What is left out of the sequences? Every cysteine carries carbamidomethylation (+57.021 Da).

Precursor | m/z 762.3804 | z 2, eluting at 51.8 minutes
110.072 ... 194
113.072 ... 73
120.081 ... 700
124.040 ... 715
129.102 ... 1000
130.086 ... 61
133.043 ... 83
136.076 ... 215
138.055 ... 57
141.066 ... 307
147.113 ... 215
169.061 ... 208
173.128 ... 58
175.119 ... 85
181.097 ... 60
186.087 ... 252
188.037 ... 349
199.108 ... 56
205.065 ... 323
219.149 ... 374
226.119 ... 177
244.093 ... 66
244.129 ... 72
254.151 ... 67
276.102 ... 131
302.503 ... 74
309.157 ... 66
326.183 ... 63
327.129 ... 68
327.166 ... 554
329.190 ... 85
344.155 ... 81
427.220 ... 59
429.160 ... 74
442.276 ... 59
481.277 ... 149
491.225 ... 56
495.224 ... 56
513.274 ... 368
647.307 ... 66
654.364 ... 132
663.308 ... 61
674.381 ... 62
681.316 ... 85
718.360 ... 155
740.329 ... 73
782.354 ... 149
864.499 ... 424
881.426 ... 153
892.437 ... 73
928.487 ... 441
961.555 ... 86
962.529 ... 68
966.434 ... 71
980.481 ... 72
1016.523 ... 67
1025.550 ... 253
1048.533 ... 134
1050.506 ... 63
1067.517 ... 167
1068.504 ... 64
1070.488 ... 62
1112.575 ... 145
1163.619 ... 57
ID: GQGTLSVVTM[Oxidation]YH[Oxidation]AK
Est. probability: 0.70
Could also be: something else (0.30)
Assigned peaks:
110.072 ... 194 (imm. H)
113.072 ... 73 (n/a)
120.081 ... 700 (n/a)
124.040 ... 715 (n/a)
129.102 ... 1000 (y1-H2O)
130.086 ... 61 (y1-NH3)
133.043 ... 83 (n/a)
136.076 ... 215 (imm. Y)
138.055 ... 57 (n/a)
141.066 ... 307 (n/a)
147.113 ... 215 (y1)
169.061 ... 208 (b2-NH3)
173.128 ... 58 (n/a)
175.119 ... 85 (n/a)
181.097 ... 60 (n/a)
186.087 ... 252 (b2)
188.037 ... 349 (n/a)
199.108 ... 56 (n/a)
205.065 ... 323 (n/a)
219.149 ... 374 (n/a)
226.119 ... 177 (n/a)
244.093 ... 66 (n/a)
244.129 ... 72 (n/a)
254.151 ... 67 (n/a)
276.102 ... 131 (n/a)
302.503 ... 74 (n/a)
309.157 ... 66 (n/a)
326.183 ... 63 (n/a)
327.129 ... 68 (b4-NH3)
327.166 ... 554 (n/a)
329.190 ... 85 (n/a)
344.155 ... 81 (b4)
427.220 ... 59 (n/a)
429.160 ... 74 (n/a)
442.276 ... 59 (n/a)
481.277 ... 149 (n/a)
491.225 ... 56 (n/a)
495.224 ... 56 (n/a)
513.274 ... 368 (n/a)
647.307 ... 66 (n/a)
654.364 ... 132 (n/a)
663.308 ... 61 (n/a)
674.381 ... 62 (n/a)
681.316 ... 85 (n/a)
718.360 ... 155 (n/a)
740.329 ... 73 (n/a)
782.354 ... 149 (y6)
864.499 ... 424 (n/a)
881.426 ... 153 (y7)
892.437 ... 73 (n/a)
928.487 ... 441 (n/a)
961.555 ... 86 (n/a)
962.529 ... 68 (n/a)
966.434 ... 71 (n/a)
980.481 ... 72 (y8)
1016.523 ... 67 (n/a)
1025.550 ... 253 (n/a)
1048.533 ... 134 (n/a)
1050.506 ... 63 (y9-NH3)
1067.517 ... 167 (y9)
1068.504 ... 64 (n/a)
1070.488 ... 62 (n/a)
1112.575 ... 145 (n/a)
1163.619 ... 57 (n/a)

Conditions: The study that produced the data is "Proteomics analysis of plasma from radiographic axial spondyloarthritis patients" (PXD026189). The sample under study is from Homo sapiens. Sample conditions: material: depleted plasma; time: baseline; treatment: none (pre-treatment); clinical group: axial spondyloarthritis, responder. enzyme=trypsin. Tandem mass spectra were obtained on Q Exactive HF.